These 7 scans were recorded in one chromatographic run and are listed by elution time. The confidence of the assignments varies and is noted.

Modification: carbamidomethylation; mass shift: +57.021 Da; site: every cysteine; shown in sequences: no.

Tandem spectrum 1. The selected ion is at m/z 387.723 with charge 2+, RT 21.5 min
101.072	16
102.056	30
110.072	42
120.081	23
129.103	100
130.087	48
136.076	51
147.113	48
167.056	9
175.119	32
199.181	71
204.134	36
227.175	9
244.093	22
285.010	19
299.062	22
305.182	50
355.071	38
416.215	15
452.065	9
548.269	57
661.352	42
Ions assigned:
E immonium: 102.056
y1-H2O: 129.103
y1-NH3: 130.087
y1: 147.113
a2: 199.181
y2: 204.134
b2: 227.175
int(NE): 244.093
y3: 305.182
y4-H2O: 416.215
y5: 548.269
y6: 661.352
Best match: ILNETGK
Estimated probability: 0.90
Molecular formula: C33H59N9O12 | Explained intensity: 67% | Measured neutral mass: 773.431 Da | Order taken from the database: N3-E4

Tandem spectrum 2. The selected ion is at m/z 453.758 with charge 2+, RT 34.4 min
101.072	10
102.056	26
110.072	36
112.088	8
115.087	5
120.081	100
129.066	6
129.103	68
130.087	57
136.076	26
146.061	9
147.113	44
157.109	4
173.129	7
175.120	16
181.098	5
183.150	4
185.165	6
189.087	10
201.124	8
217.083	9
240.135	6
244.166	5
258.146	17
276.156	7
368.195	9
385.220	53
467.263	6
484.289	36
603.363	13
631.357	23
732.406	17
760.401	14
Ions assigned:
E immonium: 102.056
R-NH3 immonium: 112.088
F immonium: 120.081
y1-H2O: 129.103
y1-NH3: 130.087
y1: 147.113
y2-H2O: 258.146
y2: 276.156
b3-NH3: 368.195
b3: 385.220
b4-NH3: 467.263
b4: 484.289
a5: 603.363
b5: 631.357
a6: 732.406
b6: 760.401
Best match: RLDVFEK
Estimated probability: 0.75
Other possibilities: none of these [0.25]
Measured neutral mass: 905.501 Da

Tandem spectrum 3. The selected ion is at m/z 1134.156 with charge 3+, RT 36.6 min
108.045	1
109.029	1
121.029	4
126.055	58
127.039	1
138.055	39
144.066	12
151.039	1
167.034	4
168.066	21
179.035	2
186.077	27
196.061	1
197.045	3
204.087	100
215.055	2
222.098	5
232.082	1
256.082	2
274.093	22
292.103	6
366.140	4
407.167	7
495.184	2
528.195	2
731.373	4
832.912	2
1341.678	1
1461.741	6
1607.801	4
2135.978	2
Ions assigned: -
Best match: no peptide assigned
Measured neutral mass: 3399.446 Da

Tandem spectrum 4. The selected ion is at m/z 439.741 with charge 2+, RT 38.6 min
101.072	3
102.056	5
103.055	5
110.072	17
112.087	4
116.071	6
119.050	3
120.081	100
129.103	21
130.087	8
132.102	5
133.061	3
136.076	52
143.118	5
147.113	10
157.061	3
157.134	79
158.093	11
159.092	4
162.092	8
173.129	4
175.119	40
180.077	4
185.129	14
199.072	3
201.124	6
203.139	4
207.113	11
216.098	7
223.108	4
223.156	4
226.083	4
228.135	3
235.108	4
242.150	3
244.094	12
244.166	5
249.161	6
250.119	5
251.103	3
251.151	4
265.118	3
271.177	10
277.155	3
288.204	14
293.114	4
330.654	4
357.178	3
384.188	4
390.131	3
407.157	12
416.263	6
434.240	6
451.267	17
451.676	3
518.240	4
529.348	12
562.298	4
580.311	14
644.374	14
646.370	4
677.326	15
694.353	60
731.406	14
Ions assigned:
Q immonium: 101.072
R-NH3 immonium: 112.087
F immonium: 120.081
y1-NH3: 158.093
y1: 175.119
a2: 207.113
b2: 235.108
y2-NH3: 271.177
y2: 288.204
int(DIQ): 357.178
y3: 416.263
y4: 529.348
y5: 644.374
y6: 731.406
Best match: FSDIQIR
Estimated probability: 0.95
Molecular formula: C39H63N11O12 | Explained intensity: 34% | Protein match: C-1-tetrahydrofolate synthase, cytoplasmic (MTHFD1, A0A9L0SVF2) | Location: 489-495 | Measured neutral mass: 877.467 Da | Order taken from the database: none

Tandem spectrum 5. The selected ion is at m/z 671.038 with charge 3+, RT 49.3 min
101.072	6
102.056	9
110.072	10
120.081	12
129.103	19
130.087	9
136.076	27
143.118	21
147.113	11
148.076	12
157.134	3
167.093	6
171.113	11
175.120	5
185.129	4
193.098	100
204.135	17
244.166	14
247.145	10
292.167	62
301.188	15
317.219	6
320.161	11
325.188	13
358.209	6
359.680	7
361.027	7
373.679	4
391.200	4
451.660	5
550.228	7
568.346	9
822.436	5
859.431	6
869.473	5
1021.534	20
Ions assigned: -
Best match: unassigned
Measured neutral mass: 2010.092 Da

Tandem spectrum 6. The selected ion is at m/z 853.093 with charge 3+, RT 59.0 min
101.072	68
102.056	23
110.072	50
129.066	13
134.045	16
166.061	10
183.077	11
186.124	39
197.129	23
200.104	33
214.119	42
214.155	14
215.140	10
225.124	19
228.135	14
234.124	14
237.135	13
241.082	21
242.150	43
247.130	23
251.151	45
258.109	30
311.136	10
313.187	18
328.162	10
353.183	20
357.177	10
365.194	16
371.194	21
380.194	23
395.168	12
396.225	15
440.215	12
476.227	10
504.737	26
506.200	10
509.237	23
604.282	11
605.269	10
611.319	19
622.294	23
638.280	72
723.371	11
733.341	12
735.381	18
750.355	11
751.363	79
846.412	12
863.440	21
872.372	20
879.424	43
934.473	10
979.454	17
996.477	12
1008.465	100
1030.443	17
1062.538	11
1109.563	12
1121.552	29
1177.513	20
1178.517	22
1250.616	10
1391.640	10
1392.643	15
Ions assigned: -
Best match: unidentified
Measured neutral mass: 2556.257 Da

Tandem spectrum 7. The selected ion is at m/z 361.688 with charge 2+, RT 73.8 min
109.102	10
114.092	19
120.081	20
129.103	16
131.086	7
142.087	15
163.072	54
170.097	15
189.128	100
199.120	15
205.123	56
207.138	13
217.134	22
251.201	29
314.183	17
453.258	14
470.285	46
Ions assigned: -
Best match: none found
Measured neutral mass: 721.361 Da

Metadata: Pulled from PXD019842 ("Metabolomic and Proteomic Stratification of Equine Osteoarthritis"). The origin of the sample is Equus caballus. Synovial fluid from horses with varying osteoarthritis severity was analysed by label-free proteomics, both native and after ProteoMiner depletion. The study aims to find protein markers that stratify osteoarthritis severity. The sample: material: synovial fluid; extract: ProteoMiner depleted. The peptides come from proteins digested with trypsin. The mass spectrometer used for acquisition was Q Exactive.